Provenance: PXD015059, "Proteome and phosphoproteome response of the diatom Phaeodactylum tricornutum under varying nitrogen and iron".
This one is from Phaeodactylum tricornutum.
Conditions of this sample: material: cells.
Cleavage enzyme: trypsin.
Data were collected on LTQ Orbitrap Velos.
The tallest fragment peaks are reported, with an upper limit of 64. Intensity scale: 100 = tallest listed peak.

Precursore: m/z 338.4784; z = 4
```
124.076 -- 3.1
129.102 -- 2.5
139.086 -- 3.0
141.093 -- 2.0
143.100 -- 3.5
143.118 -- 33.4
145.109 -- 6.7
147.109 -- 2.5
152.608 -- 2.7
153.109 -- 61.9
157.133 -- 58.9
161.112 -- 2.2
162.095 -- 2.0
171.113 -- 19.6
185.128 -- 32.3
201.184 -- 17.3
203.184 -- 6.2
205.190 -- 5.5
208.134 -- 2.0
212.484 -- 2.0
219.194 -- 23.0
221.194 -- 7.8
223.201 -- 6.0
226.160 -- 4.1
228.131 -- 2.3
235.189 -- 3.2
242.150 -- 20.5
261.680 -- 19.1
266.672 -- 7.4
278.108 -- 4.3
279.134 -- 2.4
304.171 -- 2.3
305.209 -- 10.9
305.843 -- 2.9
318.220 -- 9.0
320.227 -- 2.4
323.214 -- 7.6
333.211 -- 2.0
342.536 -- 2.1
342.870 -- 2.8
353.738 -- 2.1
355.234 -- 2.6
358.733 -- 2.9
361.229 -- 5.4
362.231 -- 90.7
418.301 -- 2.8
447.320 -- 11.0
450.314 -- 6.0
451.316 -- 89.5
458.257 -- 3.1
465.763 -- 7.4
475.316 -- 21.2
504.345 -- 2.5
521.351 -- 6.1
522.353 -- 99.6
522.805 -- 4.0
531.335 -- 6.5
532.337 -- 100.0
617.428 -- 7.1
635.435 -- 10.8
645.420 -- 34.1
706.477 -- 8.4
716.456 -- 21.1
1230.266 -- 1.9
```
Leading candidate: (itraq8)-GIGLALAK(itraq8) (leaning, 80%); else (itraq8)-GLGLAIAK(itraq8) (doubtful, 20%)
Mass alone cannot separate the I and L versions.
Measured neutral mass: 1349.884 Da
Ions assigned for the leading candidate: 532.337 b3, 522.353 y2, 362.231 b1, 451.316 y1, 157.133 internal-LA-28, 645.420 b4, 143.118 internal-IG-28, 185.128 internal-LA, 475.316 b2, 716.456 b5, 242.150 internal-GLA, 171.113 internal-IG, 261.680 y2^2, 447.320 a2, 305.209 intact tag, 635.435 y3, 318.220 y3^2, 706.477 y4, 617.428 y3-18, 226.160 y1^2, 355.234 internal-IGLA, 504.345 a3, 353.738 y4^2